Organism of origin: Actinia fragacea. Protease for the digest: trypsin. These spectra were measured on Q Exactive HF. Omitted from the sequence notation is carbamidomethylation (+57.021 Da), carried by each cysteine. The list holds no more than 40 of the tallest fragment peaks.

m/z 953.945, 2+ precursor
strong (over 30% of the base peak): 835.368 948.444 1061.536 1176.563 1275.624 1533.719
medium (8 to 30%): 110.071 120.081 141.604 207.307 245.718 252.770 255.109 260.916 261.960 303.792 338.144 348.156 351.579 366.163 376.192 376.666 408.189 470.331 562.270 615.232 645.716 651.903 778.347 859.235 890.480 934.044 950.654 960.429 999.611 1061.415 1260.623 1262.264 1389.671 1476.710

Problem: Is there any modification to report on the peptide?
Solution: No.

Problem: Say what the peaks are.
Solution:
ion	m/z
y4	376.192
y5	562.270
y7	778.347
y8	835.368
y9	948.444
y10	1061.536
y11	1176.563
y12	1275.624
y13	1389.671
y14	1476.710
y15	1533.719
b8-NH3	615.232

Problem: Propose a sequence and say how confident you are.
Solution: GGSTAGSNVDLLGSEWSGGR
Estimated probability: 99%

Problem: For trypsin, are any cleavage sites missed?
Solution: None.

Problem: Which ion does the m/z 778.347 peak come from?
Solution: The ion y7 accounts for m/z 778.347: the last 7 residues (SEWSGGR), charge 1+.

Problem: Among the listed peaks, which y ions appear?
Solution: y4, y5, y7, y8, y9, y10, y11, y12, y13, y14 and y15.